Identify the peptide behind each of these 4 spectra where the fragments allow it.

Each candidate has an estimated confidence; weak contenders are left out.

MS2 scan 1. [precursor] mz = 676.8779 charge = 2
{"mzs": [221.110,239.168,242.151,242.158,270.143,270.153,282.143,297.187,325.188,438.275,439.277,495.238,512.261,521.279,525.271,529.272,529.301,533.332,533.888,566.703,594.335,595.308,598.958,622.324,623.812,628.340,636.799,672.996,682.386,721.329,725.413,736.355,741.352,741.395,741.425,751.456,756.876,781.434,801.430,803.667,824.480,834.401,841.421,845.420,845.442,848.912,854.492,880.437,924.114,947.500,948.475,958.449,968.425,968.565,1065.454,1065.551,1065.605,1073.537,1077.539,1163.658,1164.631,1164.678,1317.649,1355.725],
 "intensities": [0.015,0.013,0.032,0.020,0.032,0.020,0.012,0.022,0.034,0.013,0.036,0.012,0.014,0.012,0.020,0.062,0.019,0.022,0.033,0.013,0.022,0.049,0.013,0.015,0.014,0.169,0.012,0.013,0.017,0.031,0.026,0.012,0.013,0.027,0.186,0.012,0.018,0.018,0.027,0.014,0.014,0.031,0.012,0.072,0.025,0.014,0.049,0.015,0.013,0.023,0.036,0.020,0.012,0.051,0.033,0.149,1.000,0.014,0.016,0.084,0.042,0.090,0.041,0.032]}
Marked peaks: 270.143 -> b3-H2O; 325.188 -> int. PNL; 529.272 -> y5; 594.335 -> b6-H2O; 595.308 -> b6-NH3; 628.340 -> y6; 725.413 -> b7; 741.425 -> y7; 824.480 -> b8; 854.492 -> y8; 968.565 -> y9; 1065.605 -> y10; 1164.678 -> y11
Leading candidate: STVPNLLVN[Ammonia-loss]GISR (70%); alternatively other (30%)
Observed mass: 1351.741 Da

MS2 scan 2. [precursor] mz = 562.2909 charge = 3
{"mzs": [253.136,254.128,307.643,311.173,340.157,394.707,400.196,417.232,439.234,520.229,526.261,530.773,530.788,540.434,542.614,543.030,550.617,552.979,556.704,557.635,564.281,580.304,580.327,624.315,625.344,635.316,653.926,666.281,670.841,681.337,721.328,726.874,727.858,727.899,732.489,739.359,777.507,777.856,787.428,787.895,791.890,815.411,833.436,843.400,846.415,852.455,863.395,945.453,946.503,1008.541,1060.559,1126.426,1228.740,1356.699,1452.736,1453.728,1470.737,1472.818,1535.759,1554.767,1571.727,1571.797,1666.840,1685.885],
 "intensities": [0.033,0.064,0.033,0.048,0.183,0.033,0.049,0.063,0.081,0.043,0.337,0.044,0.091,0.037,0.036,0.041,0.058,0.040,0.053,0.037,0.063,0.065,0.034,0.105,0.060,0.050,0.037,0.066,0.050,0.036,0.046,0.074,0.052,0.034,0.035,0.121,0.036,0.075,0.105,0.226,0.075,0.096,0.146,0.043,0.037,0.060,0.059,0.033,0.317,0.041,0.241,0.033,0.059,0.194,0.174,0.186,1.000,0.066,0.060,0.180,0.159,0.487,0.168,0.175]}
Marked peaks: 311.173 -> b3-H2O; 340.157 -> y3; 439.234 -> y4; 526.261 -> y5; 530.788 -> b11²⁺; 580.304 -> b12²⁺; 726.874 -> y15-H2O²⁺; 739.359 -> y7; 815.411 -> b9-H2O; 833.436 -> b9; 852.455 -> y8; 946.503 -> b10; 1008.541 -> y10; 1060.559 -> b11; 1356.699 -> y14; 1452.736 -> y15-H2O; 1453.728 -> y15-NH3; 1470.737 -> y15; 1554.767 -> y16-NH3; 1571.797 -> y16
Leading candidate: LTNGGPHGVINVSVSPH (99%)
Matched intensity: 60%
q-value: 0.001
Observed mass: 1683.851 Da

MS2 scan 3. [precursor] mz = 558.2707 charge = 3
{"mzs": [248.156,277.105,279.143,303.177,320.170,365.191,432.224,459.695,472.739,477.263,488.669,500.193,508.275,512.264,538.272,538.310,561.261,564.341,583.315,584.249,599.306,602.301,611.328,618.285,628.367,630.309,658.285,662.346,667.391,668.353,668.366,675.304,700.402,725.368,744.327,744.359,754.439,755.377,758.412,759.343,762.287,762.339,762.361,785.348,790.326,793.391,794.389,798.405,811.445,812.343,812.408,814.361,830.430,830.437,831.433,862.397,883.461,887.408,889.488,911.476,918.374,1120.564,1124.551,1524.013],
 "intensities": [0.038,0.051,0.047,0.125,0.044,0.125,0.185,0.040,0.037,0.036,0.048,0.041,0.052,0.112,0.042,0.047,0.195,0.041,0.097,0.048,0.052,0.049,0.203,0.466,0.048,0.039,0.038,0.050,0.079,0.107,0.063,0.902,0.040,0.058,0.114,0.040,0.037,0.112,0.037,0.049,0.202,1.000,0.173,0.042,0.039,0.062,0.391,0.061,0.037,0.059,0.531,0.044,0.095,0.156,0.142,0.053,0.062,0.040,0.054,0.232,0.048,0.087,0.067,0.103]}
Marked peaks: 303.177 -> y3; 365.191 -> b3; 432.224 -> y4; 512.264 -> b4; 561.261 -> y5; 611.328 -> b5; 618.285 -> y6; 658.285 -> y7-NH3; 668.353 -> b6; 675.304 -> y7; 744.327 -> y8-H2O; 755.377 -> b7; 762.339 -> y8; 794.389 -> b8-H2O; 812.408 -> b8; 911.476 -> b9
Leading candidate: [Carbamidomethyl]-GIHFVGSGVSGGEEGAR (45%); alternatively GIH[Carbamidomethyl]FVGSGVSGGEEGAR (25%); alternatively other (30%)
The site of the modification is ambiguous.
Observed mass: 1671.790 Da

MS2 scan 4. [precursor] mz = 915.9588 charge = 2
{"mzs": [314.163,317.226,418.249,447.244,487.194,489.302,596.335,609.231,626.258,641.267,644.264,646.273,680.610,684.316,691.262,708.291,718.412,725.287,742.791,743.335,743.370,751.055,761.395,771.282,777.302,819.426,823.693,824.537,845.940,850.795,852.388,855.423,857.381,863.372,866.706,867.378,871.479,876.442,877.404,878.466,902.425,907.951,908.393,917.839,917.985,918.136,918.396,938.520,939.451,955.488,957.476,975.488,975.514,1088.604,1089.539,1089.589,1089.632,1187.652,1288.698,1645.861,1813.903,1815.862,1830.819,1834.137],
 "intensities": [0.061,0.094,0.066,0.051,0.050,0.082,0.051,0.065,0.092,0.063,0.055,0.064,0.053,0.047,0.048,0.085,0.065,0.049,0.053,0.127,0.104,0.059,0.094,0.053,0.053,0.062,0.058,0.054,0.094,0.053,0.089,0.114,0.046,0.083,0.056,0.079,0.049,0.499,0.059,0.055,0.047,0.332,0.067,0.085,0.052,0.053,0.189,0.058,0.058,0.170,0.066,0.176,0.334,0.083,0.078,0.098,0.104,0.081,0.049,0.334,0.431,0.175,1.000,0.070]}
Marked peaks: 489.302 -> y5; 626.258 -> b7-H2O; 644.264 -> b7; 743.335 -> b8; 819.426 -> y9; 876.442 -> y10; 955.488 -> b10; 975.514 -> y11; 1088.604 -> y12; 1187.652 -> y13; 1288.698 -> y14; 1645.861 -> y18
Leading candidate: NAQN[Deamidated]GGTVIVGGGDTATVAK (65%); alternatively N[Deamidated]AQNGGTVIVGGGDTATVAK (10%); alternatively NAQ[Deamidated]NGGTVIVGGGDTATVAK (10%)
The site of the modification is ambiguous.
Observed mass: 1829.903 Da

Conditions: Digestion was done with trypsin. Instrument: autoflex; fragmentation: CID.